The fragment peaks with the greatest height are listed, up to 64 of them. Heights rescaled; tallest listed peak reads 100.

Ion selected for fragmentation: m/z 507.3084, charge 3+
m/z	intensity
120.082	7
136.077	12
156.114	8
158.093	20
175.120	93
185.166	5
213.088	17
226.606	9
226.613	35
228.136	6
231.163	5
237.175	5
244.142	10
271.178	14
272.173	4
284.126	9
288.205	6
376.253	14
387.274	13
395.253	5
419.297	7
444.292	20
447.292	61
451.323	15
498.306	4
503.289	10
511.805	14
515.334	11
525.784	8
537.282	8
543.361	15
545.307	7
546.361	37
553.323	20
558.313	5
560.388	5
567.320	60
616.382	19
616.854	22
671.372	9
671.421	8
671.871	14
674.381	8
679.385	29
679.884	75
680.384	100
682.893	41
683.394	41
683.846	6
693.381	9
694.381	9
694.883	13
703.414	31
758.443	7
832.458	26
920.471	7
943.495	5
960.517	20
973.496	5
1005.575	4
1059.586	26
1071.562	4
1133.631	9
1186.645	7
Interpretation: (+304.21)-RVQESTQVLR (confidence 90%)
Theoretical neutral mass: 1518.8803 Da | Explained intensity: 37% | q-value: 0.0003 | Measured neutral mass: 1518.903 Da | Order taken from the database: none
Fragment matches:
120.082	7	none
136.077	12	none
156.114	8	none
158.093	20	y1-NH3
175.120	93	y1
185.166	5	none
213.088	17	none
226.606	9	none
226.613	35	none
228.136	6	none
231.163	5	b1++
237.175	5	none
244.142	10	none
271.178	14	y2-NH3
272.173	4	none
284.126	9	none
288.205	6	y2
376.253	14	none
387.274	13	y3
395.253	5	none
419.297	7	none
444.292	20	none
447.292	61	none
451.323	15	none
498.306	4	y4-NH3
503.289	10	b6++
511.805	14	none
515.334	11	y4
525.784	8	none
537.282	8	none
543.361	15	b2-NH3
545.307	7	none
546.361	37	none
553.323	20	none
558.313	5	b7-H2O++
560.388	5	b2
567.320	60	b7++
616.382	19	y5
616.854	22	b8++
671.372	9	none
671.421	8	b3-NH3
671.871	14	none
674.381	8	none
679.385	29	none
679.884	75	none
680.384	100	none
682.893	41	none
683.394	41	none
683.846	6	none
693.381	9	none
694.381	9	none
694.883	13	none
703.414	31	y6
758.443	7	none
832.458	26	y7
920.471	7	none
943.495	5	y8-NH3
960.517	20	y8
973.496	5	none
1005.575	4	b6
1059.586	26	y9
1071.562	4	none
1133.631	9	b7
1186.645	7	none

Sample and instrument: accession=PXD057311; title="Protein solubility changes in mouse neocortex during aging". Species: Mus musculus. Protease used: trypsin. The spectra come from Orbitrap Exploris 480, and fragmentation was by HCD.